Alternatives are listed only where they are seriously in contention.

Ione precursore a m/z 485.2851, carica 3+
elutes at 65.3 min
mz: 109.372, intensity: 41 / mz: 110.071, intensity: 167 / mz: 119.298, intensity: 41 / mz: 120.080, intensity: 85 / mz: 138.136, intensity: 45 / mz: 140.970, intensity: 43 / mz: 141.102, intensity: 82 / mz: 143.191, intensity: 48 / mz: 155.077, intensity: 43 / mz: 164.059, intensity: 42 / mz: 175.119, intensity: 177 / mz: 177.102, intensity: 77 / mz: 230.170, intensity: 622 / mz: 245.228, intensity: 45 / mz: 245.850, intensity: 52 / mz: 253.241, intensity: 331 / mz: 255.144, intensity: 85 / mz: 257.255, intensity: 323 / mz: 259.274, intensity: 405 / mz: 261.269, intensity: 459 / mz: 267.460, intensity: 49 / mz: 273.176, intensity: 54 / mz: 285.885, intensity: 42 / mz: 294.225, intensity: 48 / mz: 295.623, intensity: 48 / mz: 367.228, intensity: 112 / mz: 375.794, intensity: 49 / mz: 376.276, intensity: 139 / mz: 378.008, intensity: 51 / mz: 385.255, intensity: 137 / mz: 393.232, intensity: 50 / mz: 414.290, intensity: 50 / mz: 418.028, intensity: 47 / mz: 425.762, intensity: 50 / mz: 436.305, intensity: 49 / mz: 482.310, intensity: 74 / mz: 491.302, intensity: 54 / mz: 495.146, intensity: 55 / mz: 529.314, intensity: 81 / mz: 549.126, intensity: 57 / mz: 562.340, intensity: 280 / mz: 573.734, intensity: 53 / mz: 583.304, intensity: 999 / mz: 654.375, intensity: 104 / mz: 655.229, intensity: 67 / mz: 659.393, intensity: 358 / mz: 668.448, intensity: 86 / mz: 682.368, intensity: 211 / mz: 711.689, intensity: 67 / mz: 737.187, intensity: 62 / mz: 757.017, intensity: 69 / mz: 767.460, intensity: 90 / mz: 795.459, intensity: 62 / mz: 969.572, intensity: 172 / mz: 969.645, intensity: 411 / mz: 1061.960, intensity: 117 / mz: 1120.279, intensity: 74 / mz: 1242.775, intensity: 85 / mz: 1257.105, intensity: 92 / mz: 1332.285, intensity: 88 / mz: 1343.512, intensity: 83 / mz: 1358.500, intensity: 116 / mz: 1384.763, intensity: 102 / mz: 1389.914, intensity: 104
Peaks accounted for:
* 583.304 = b3
* 230.170 = cleaved tag
* 659.393 = y4
* 562.340 = y3
* 682.368 = b4
* 110.071 = imm. H
* 376.276 = y1
* 367.228 = b1
* 654.375 = a4
* 767.460 = a5
* 795.459 = b5
* 491.302 = y2
First choice: (+229.16)-HTDVIPADK(+229.16) (99%)
Modifications: a TMT 6/10/11-plex tag on the N-terminus and a TMT 6/10/11-plex tag on K9 | Chemical formula: C59[13C]8H110N14[15N]2O19 | Error: -0.5 ppm | Explained intensity: 38% | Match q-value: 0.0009 | Taxon: Mytilus galloprovincialis | Order taken from the database: T2-D3

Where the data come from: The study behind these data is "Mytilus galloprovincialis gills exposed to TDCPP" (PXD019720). This sample is of Mytilus galloprovincialis origin. Sample details: run type: fraction series; material: gills; mixed conditions: control, solvent control (acetone) and TDCPP 10 µg/L at 7 and 28 days; extract: high pH reversed-phase peptide fraction; fraction: fraction 3. Peptides were generated by digestion with trypsin. Spectra from LTQ Orbitrap Elite.